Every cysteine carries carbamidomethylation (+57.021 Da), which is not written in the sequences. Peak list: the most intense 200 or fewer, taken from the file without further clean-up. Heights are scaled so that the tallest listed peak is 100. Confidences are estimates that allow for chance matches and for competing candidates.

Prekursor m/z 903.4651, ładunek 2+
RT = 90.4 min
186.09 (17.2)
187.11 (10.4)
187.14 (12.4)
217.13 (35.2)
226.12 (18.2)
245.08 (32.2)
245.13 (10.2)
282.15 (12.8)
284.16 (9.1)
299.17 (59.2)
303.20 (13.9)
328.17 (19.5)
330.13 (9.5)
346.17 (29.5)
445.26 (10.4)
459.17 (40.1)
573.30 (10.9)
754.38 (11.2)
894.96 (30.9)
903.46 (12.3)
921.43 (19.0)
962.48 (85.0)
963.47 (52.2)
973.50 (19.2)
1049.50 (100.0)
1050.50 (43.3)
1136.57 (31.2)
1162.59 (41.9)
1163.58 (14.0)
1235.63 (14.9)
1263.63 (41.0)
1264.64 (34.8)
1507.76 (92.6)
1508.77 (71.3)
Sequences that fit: {"QGLPFTLSPEYQAAQR": "99%"}
Elemental formula: C81H124N22O25
Error: +2.7 ppm
Bonds covered: 8 of 15
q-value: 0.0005
Protein: Transmembrane protein (THAPSDRAFT_11169, B8LD93)
Residues: 97-112
Neutral mass: 1804.916 Da
Matched peaks:
1049.50  y9
1507.76  y13
962.48  y8
1508.77  y13 iso1
299.17  b3
963.47  y8 iso1
1050.50  y9 iso1
1162.59  y10
1263.63  y11
217.13  internal PF-CO
1264.64  y11 iso1
894.96  parent-NH3++
346.17  internal PFT
328.17  internal PFT-H2O
186.09  b2
1163.58  y10 iso1
282.15  b3-NH3
903.46  parent++
754.38  y13++
573.30  y5
445.26  y4
245.13  internal PF

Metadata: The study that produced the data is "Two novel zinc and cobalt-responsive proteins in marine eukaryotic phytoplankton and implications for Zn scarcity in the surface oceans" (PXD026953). Digested with trypsin. Measurements were performed with Q Exactive as the instrument.